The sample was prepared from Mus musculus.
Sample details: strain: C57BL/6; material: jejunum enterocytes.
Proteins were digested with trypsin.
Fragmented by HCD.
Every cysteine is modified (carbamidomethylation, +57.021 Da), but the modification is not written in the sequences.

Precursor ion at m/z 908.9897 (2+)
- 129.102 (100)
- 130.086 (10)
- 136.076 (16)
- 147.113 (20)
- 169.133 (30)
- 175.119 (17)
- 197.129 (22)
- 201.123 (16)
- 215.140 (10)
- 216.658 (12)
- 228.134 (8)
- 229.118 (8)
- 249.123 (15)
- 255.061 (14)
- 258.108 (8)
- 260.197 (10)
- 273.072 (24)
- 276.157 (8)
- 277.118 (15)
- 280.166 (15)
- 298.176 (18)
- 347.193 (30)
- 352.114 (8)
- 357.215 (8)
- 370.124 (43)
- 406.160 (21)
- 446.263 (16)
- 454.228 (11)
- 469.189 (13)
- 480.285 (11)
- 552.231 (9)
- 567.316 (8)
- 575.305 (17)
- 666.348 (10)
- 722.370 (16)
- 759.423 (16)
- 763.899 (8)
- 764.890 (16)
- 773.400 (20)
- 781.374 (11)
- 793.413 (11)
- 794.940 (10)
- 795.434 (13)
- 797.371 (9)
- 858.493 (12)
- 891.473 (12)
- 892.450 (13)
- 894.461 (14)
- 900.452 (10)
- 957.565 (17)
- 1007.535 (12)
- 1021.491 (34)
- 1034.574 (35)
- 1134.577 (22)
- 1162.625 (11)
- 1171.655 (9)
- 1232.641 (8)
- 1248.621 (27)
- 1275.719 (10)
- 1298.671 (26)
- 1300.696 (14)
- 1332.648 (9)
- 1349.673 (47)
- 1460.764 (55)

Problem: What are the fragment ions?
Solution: 147.113 y(1) | 260.197 y(2) | 480.285 y(4) | 666.348 y(6) | 781.374 y(7) | 894.461 y(8) | 1007.535 y(9) | 1460.764 y(13) | 794.940 y(14)^2 | 229.118 b(2) | 357.215 b(3) | 129.102 y(1)-H2O | 130.086 y(1)-NH3 | 722.370 y(13)-NH3^2 | 793.413 b(7)-NH3 | 567.316 b(10)-H2O^2 | 201.123 a(2) | 454.228 internal PENL | 136.076 Y immonium

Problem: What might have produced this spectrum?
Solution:
1. DLKPENLILDADGYLK [99%]

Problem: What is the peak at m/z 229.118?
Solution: The signal at m/z 229.118 corresponds to b(2), namely the first 2 residues (DL), charge 1+.

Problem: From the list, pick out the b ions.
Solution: b2 and b3.